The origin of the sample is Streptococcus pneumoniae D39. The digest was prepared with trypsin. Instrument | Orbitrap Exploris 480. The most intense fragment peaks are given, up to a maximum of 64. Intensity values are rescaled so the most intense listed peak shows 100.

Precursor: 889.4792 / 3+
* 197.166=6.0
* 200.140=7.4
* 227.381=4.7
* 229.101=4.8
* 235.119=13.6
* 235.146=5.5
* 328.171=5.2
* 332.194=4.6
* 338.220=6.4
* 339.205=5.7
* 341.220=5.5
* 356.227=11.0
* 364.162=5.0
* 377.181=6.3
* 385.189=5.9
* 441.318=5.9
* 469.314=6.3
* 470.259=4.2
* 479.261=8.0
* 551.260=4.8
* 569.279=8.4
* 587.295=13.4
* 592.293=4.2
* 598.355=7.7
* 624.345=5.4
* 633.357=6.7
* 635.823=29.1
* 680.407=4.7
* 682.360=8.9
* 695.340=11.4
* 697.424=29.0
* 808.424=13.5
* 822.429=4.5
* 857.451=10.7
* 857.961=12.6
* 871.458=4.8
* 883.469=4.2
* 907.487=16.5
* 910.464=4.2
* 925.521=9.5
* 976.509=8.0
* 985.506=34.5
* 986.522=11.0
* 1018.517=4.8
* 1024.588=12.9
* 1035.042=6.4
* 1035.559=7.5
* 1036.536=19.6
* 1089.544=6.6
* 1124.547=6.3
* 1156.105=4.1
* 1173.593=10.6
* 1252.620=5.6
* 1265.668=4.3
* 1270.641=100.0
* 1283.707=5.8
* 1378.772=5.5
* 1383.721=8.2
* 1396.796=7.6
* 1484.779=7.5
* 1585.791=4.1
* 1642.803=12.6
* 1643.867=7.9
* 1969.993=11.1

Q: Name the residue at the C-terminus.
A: Residue: lysine (K).

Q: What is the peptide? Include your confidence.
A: KNLIEVPMVGTTIPHEVLSEFGGAK
Estimated confidence: 99%

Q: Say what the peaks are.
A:
y4 332.194
y5 479.261
y7 695.340
y8 808.424
y9 907.487
y10 1036.536
y11 1173.593
y11(2+) 587.295
y12 1270.641
y12(2+) 635.823
y13 1383.721
y14 1484.779
y17(2+) 871.458
y19 1969.993
y19(2+) 985.506
y20(2+) 1035.042
y22(2+) 1156.105
b3 356.227
b4 469.314
b5 598.355
b6 697.424
b8 925.521
b9 1024.588
b12 1283.707
b13 1396.796
y2-H2O 200.140
y10-H2O 1018.517
y12-H2O 1252.620
y19-H2O(2+) 976.509
b3-H2O 338.220
b3-NH3 339.205
b6-NH3 680.407
b12-H2O(2+) 633.357
b13-H2O 1378.772
a4 441.318
precursor-H2O(3+) 883.469
int PM 229.101
int PH 235.119
int VPM 328.171
int NLI 341.220
int PHE 364.162
int PMVG 385.189
int NLIE 470.259

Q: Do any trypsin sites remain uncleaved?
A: 1; cleavage was missed after K1.

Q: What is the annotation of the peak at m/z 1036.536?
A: The signal at m/z 1036.536 is annotated y10: the last 10 residues (EVLSEFGGAK), charge 1+.

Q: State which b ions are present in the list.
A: b3, b4, b5, b6, b8, b9, b12 and b13.